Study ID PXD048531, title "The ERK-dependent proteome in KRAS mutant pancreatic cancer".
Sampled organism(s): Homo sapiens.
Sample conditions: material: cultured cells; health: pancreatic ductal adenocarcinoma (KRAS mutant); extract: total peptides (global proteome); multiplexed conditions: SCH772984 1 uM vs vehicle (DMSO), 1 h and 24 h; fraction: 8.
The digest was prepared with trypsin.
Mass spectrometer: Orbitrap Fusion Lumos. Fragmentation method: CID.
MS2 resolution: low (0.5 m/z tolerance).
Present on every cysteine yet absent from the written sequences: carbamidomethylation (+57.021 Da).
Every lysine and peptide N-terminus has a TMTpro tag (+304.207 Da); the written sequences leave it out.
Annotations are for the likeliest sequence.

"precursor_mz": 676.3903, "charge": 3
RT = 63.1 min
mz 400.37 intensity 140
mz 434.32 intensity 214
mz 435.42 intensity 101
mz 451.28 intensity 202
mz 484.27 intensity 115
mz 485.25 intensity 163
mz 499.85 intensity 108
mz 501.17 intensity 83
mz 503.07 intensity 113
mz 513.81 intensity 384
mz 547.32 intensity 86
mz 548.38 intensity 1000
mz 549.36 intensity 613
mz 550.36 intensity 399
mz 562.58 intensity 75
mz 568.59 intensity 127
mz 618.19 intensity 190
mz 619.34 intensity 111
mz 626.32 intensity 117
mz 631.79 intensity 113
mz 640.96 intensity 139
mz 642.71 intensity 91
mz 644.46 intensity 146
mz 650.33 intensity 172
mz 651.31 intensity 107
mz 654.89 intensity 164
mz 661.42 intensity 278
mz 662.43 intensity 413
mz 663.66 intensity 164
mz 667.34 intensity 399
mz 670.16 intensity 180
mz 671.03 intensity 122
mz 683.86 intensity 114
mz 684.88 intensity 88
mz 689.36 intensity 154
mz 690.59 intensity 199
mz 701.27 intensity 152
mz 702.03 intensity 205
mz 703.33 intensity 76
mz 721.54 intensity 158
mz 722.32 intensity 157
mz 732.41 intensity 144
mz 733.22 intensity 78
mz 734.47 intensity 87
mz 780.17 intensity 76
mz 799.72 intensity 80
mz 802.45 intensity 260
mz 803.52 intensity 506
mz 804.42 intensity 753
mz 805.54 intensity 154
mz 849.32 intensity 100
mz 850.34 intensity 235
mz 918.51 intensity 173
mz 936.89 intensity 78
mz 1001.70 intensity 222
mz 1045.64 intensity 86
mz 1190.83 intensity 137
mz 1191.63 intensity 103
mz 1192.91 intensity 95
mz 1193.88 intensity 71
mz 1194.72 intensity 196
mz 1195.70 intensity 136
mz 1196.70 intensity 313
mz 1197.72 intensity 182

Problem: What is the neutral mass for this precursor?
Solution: First m/z − 1.00728, then × 3: 2026.149 Da.

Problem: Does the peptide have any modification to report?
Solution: No.

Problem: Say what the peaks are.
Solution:
  451.28 y1 +K
  661.42 y3 +PL
  1001.70 y6 +PQD
  501.17 y6²⁺
  662.43 b3 +YPP
  400.37 b4²⁺ +H
  513.81 b6²⁺ +LN
  562.58 b7²⁺ +P
  626.32 b8²⁺ +Q
  434.32 y1-NH3
  547.32 b2-H2O or y2-NH3
  644.46 y3-NH3 or b3-H2O
  683.86 b9²⁺ or y9²⁺
  732.41 b10²⁺ or y10²⁺

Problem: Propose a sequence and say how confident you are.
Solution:
* YPPHLNPQDPLK | secure, 99%

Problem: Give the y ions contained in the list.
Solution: y1, y3 and y6.